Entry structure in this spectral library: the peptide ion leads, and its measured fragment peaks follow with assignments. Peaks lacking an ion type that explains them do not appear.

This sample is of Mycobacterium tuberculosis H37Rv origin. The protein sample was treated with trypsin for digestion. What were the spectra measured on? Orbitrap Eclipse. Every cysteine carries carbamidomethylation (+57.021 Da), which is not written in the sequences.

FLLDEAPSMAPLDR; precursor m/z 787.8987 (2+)
m=120.081 h=640 imm(F)
m=175.119 h=851 y(1)
m=233.165 h=479 a(2)
m=261.160 h=192 b(2)
m=326.171 h=199 internal PLD
m=358.162 h=185 internal LDE
m=483.257 h=110 y(4)-NH3
m=500.285 h=169 y(4)
m=886.447 h=999 y(8)
m=957.484 h=265 y(9)
m=1086.526 h=232 y(10)
m=1201.549 h=237 y(11)
m=1314.649 h=149 y(12)
Confidence: confident

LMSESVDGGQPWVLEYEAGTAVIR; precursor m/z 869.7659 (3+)
m=136.076 h=306 imm(Y)
m=159.092 h=173 imm(W)
m=175.119 h=391 y(1)
m=215.139 h=107 internal LE-CO
m=217.137 h=512 a(2)
m=226.119 h=76 internal QP
m=243.135 h=231 internal LE
m=245.132 h=211 b(2)
m=256.145 h=462 internal PW-CO
m=265.119 h=176 internal EY-CO
m=271.177 h=77 y(2)-NH3
m=284.140 h=480 internal PW
m=288.204 h=158 y(2)
m=293.114 h=149 internal EY
m=358.137 h=121 internal DGGQ
m=383.208 h=296 internal PWV
m=387.273 h=129 y(3)
m=458.309 h=155 y(4)
m=496.295 h=74 internal PWVL
m=559.355 h=174 y(5)
m=616.379 h=999 y(6)
m=647.306 h=100 b(6)
m=687.415 h=936 y(7)
m=762.338 h=109 b(7)
m=816.457 h=711 y(8)
m=979.517 h=939 y(9)
m=986.427 h=199 b(10)-H2O
m=1004.435 h=389 b(10)
m=1083.490 h=97 b(11)-H2O
m=1090.546 h=118 y(10)-H2O
m=1091.524 h=171 y(10)-NH3
m=1108.560 h=536 y(10)
m=1109.560 h=621 y(10) M+1
m=1204.612 h=123 y(11)-NH3
m=1221.643 h=655 y(11)
m=1222.646 h=752 y(11) M+1
m=1287.572 h=82 b(12)
m=1288.570 h=84 b(12) M+1
m=1320.709 h=139 y(12)
Confidence: confident